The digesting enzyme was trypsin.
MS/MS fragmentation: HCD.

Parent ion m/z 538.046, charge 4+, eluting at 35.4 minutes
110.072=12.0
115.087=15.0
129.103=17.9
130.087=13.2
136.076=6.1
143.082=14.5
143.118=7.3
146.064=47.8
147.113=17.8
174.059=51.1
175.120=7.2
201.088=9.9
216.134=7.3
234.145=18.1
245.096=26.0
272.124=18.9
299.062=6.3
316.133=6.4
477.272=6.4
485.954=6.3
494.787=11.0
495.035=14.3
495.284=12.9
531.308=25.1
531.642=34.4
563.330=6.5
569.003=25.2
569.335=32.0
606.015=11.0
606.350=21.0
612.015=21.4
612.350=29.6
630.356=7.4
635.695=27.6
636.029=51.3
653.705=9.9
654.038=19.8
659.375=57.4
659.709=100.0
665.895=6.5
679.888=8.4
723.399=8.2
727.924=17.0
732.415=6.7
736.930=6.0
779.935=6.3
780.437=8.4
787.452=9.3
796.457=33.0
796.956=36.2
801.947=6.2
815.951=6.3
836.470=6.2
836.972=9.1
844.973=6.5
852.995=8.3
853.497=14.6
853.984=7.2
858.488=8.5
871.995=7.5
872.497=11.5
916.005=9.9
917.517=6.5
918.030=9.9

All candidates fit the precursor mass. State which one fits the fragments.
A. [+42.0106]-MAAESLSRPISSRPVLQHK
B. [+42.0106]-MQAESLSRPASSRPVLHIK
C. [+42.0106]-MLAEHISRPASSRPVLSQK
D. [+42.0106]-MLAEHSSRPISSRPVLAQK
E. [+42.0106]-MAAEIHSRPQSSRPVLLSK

It is E, [+42.0106]-MAAEIHSRPQSSRPVLLSK.

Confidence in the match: almost certain
Labelled peaks:
m/z 110.072: imm. H
m/z 115.087: internal AA-CO
m/z 129.103: y1-H2O+
m/z 130.087: y1-NH3+
m/z 143.082: internal AA
m/z 146.064: a1+
m/z 147.113: y1+
m/z 174.059: b1+
m/z 201.088: internal AE
m/z 216.134: y2-H2O+
m/z 234.145: y2+
m/z 245.096: b2+
m/z 272.124: internal AAE
m/z 316.133: b3+
m/z 531.308: y14+++
m/z 531.642: y14+++ 13C
m/z 569.003: y15+++
m/z 569.335: y15+++ 13C
m/z 612.015: y16+++
m/z 612.350: y16+++ 13C
m/z 635.695: y17+++
m/z 636.029: y17+++ 13C
m/z 659.375: y18+++
m/z 659.709: y18+++ 13C
m/z 727.924: y13++
m/z 787.452: y14-H2O++
m/z 796.457: y14++
m/z 796.956: y14++ 13C
m/z 852.995: y15++
m/z 853.497: y15++ 13C
m/z 917.517: y16++